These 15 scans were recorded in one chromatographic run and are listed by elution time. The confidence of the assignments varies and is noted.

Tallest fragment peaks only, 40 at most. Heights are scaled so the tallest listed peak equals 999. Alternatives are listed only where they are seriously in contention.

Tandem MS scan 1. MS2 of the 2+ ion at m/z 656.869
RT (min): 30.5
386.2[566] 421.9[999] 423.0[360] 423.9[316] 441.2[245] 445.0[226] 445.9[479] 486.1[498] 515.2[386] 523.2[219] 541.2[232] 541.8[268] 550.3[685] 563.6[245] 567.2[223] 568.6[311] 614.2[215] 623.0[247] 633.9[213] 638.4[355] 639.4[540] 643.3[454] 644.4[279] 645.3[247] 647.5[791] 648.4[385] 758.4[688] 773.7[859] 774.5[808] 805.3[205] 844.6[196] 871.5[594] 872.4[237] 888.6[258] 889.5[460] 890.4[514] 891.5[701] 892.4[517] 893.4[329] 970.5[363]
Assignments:
y3	386.2
b4	441.2
y8²⁺	486.1
y4	515.2
y9²⁺	550.3
y5	643.3
precursor-H2O²⁺	647.5
y6	758.4
y7	871.5
y7+i	872.4
y8	970.5
Possible sequences: {"LVEVIDKEPNR isolated at M+1": "99%"}
Molecular formula: C57H98N16O19

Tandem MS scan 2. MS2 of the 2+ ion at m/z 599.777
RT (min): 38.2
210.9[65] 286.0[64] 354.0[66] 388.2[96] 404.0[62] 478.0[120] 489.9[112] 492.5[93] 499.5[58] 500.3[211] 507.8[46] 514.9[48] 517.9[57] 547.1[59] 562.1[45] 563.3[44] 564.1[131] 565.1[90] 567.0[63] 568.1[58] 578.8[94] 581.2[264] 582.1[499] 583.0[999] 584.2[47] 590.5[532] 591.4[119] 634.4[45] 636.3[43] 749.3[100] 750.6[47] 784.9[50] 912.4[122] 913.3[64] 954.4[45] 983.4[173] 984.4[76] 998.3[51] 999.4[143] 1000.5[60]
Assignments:
b3	286.0
y9²⁺	492.5
b5	564.1
precursor-H2O²⁺	590.5
y6	634.4
y7	749.3
y8	912.4
y8+i	913.3
b9	954.4
y9	983.4
y9+i	984.4
Possible sequences: {"DVAYDMSTAPK isolated at M+1": "99%"}
Molecular formula: C51H80N12O19S

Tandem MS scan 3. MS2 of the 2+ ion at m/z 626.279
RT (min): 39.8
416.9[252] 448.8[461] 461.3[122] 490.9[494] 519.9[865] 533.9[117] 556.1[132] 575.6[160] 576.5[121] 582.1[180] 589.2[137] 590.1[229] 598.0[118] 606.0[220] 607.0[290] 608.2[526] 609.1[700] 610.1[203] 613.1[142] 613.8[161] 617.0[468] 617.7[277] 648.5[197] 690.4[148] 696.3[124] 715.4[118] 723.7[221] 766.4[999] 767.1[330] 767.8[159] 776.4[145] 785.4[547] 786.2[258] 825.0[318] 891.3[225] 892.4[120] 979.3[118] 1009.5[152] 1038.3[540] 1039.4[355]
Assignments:
y8²⁺	519.9
b5	590.1
precursor-H2O²⁺	617.0
y6	776.4
y7	891.3
y7+i	892.4
b8	979.3
y8	1038.3
y8+i	1039.4
Possible sequences: {"VLFDDDC(+57.02)NPR isolated at M+1": "99%"}
Molecular formula: C52H79N15O19S

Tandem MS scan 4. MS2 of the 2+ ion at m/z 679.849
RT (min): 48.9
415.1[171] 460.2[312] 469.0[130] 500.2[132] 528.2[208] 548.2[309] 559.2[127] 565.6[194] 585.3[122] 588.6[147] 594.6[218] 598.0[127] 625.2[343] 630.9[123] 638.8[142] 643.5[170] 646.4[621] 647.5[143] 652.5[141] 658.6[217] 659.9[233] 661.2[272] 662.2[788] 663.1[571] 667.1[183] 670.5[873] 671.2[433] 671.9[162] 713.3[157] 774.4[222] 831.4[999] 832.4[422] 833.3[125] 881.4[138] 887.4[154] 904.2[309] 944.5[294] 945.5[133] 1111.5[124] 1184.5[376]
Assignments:
b4	415.1
y4	460.2
a5	500.2
b5	528.2
y5	559.2
b6	585.3
y6	646.4
y6+i	647.5
precursor-H2O²⁺	670.5
b7	713.3
y7	774.4
y8	831.4
y8+i	832.4
b9-H2O	881.4
y9	944.5
y9+i	945.5
b12	1184.5
Possible sequences: {"GIDEIGQSVDAVR": "99%"}
Molecular formula: C56H95N17O22
Specificity: one end was not made by the enzyme

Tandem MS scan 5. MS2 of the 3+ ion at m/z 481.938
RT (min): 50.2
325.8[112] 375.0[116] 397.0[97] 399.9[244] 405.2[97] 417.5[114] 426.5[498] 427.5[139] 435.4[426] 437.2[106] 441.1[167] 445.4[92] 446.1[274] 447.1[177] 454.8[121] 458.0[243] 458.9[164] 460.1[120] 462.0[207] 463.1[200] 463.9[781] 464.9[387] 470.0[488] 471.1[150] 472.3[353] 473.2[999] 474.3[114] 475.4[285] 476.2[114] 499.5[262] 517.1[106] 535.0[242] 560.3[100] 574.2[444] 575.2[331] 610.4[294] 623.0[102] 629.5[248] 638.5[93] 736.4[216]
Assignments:
y3	375.0
b8²⁺	399.9
b9-H2O²⁺	426.5
b9²⁺	435.4
y4	446.1
b10²⁺	463.9
y5	517.1
b12²⁺	535.0
y6	574.2
Possible sequences: {"QLLTAAVTAGAAEAR isolated at M+1": "70%"}

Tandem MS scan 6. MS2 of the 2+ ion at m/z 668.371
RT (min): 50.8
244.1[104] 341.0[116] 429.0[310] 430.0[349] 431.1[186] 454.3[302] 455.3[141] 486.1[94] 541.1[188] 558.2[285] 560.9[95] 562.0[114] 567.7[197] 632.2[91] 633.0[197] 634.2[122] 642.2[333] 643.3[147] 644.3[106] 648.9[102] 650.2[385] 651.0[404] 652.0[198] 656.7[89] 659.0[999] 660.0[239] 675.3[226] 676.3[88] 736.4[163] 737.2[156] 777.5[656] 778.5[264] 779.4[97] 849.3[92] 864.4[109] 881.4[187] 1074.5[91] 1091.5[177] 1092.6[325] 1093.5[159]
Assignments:
y2	244.1
y6²⁺	341.0
b4	429.0
y4	454.3
b5-NH3	541.1
b5	558.2
precursor-H2O²⁺	659.0
y7	777.5
y7+i	778.5
b8-NH3	864.4
b8	881.4
b10-NH3	1074.5
b10	1091.5
Possible sequences: {"AENNEPILPLPK isolated at M+1": "99%"}
Molecular formula: C60H99N15O19

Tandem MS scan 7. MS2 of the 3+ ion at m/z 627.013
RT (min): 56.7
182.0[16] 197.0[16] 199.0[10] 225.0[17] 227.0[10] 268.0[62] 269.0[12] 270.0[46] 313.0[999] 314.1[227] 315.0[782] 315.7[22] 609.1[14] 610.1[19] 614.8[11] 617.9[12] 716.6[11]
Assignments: no assignments
Possible sequences: no reliable match

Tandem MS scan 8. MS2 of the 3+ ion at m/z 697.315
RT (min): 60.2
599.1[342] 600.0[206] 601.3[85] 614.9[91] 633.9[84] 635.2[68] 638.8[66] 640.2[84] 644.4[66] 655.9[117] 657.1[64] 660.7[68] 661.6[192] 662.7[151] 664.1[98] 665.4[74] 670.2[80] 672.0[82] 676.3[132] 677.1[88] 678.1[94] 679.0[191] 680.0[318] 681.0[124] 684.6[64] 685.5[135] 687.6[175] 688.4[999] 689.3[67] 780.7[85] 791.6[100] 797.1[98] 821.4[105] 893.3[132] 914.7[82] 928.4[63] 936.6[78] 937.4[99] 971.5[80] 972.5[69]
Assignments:
y10²⁺ or y15³⁺	599.1
y6-NH3	644.4
y6	661.6
y7	821.4
b7	893.3
b15²⁺	936.6
y16²⁺	971.5
Possible sequences: {"FFHEANFPDYC(+57.02)MQAIAK isolated at M+1": "70%"}

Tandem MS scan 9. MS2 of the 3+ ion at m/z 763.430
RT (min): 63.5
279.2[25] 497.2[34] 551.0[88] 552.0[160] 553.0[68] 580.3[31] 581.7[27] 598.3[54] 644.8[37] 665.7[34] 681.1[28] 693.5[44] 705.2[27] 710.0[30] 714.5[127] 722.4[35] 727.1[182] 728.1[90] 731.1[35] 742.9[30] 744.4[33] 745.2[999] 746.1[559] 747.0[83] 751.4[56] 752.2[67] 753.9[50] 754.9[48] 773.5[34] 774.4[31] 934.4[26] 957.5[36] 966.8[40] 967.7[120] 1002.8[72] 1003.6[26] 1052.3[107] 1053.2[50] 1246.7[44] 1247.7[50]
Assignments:
b15²⁺	693.5
y7	773.5
y20²⁺	1002.8
y21²⁺	1052.3
Possible sequences: {"ALVAPASLIAHNAGVEGEVIVEK isolated at M+1": "60%", "ALVAPASLIAHN(+0.98)AGVEGEVIVEK": "5%"}
Deamidation and a 13C precursor both add about 1 Da.

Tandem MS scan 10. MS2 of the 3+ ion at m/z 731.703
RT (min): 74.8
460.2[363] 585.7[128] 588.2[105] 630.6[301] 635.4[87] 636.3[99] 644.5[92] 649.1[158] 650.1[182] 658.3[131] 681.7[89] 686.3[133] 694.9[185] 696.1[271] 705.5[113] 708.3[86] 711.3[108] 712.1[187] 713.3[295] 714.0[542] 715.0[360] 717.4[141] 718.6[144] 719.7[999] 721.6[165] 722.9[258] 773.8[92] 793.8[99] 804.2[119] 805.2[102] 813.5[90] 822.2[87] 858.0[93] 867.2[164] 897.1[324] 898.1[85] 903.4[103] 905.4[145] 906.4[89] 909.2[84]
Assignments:
y4	460.2
y5	588.2
b13²⁺	644.5
b14²⁺	694.9
y6	717.4
y7	804.2
b17²⁺	867.2
b9	903.4
y8	905.4
y8+i	906.4
Possible sequences: {"SDTGTISQLSALLTSEQPESK isolated at M+1": "90%"}
Molecular formula: C91H154N24O38

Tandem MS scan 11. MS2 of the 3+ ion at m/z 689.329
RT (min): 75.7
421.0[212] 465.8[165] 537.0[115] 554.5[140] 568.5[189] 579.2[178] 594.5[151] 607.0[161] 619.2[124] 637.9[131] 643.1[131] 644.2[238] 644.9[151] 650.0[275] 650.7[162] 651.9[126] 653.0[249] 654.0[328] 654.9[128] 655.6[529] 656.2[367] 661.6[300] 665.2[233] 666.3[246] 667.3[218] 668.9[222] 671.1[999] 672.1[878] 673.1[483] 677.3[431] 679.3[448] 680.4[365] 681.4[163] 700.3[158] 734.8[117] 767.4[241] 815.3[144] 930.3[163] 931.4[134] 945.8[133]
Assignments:
y7²⁺	465.8
b10²⁺	568.5
y4	579.2
b11²⁺	650.0
y5	666.3
b12²⁺	700.3
y6	767.4
b7-NH3	815.3
y7	930.3
b16²⁺	945.8
Possible sequences: {"TENNPYLGFVYTSFQER isolated at M+1": "80%"}

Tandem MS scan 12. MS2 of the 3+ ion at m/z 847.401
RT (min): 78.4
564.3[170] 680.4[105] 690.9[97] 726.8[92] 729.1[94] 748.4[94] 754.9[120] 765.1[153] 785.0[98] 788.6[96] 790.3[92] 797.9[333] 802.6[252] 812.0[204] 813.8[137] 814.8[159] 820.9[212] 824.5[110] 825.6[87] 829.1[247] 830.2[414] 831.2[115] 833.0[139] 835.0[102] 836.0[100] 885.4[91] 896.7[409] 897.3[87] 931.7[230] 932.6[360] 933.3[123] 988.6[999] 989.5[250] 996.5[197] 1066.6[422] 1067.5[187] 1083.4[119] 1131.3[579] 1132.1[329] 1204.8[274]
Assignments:
b5	564.3
b7	748.4
y13²⁺	802.6
y15²⁺	896.7
y7	897.3
y17²⁺	988.6
y19²⁺	1066.6
b19²⁺	1083.4
y20²⁺	1131.3
y21²⁺	1204.8
Possible sequences: {"MFEGVIATSYNEGDKFFIDPMK isolated at M+1": "90%"}
Molecular formula: C116H171N25O35S2

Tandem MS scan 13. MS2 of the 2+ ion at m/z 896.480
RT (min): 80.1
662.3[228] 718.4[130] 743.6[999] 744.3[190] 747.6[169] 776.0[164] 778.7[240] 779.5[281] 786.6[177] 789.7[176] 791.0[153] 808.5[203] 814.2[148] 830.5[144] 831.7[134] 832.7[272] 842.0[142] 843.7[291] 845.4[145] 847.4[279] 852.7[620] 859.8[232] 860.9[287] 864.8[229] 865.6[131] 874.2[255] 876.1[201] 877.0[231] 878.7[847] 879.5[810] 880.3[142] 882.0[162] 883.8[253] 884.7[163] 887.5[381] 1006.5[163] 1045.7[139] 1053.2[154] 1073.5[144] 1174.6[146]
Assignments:
y6	662.3
b7	718.4
y14²⁺	743.6
y16²⁺	852.7
y10	1073.5
y11	1174.6
Possible sequences: {"SFAPDVTAQIVSVISEK isolated at M+1": "98%"}
Molecular formula: C80H131N19O27

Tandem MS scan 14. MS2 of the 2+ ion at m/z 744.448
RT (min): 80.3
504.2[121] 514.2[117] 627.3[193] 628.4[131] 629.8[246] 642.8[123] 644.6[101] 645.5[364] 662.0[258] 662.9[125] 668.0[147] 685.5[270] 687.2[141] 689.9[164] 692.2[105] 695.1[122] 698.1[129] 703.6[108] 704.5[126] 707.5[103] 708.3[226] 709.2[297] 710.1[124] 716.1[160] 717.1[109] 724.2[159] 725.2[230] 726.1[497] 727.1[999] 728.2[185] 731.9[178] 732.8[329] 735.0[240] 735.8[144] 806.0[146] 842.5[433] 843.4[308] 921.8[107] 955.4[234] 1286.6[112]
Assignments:
a5	504.2
b5-H2O	514.2
b6-H2O	627.3
b6	645.5
precursor-H2O²⁺	735.0
y8	842.5
y9	955.4
y12	1286.6
Possible sequences: {"TVAFLLPAIEVVSK isolated at M+1": "60%"}

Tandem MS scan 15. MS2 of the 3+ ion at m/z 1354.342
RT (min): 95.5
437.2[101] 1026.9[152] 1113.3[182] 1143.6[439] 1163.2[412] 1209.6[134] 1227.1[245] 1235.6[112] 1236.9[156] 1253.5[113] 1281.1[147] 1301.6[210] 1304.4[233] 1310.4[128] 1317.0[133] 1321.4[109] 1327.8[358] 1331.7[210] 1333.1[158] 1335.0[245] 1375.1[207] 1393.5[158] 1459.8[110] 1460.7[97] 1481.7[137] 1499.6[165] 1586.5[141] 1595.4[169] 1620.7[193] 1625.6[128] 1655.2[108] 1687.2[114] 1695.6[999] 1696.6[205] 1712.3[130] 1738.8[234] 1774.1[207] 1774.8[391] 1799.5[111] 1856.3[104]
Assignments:
b9²⁺	437.2
y11	1143.6
b26-NH3²⁺ or b26-H2O²⁺	1301.6
b26²⁺	1310.4
b28-H2O²⁺ or b28-NH3²⁺	1393.5
y29²⁺	1481.7
b32²⁺	1620.7
y34²⁺	1738.8
y35²⁺	1774.1
Possible sequences: {"AELAEASSNPETFLLDALHSSGYSGALANPLIASEASISR isolated at M+1": "50%", "AELAEASSNPETFLLDALHSSGYSGALAN(+0.98)PLIASEASISR": "5%"}
Deamidation and a 13C precursor both add about 1 Da.

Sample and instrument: Digested with trypsin. The spectra were recorded with CID fragmentation. The fragment scans are low resolution (about ±0.5 m/z).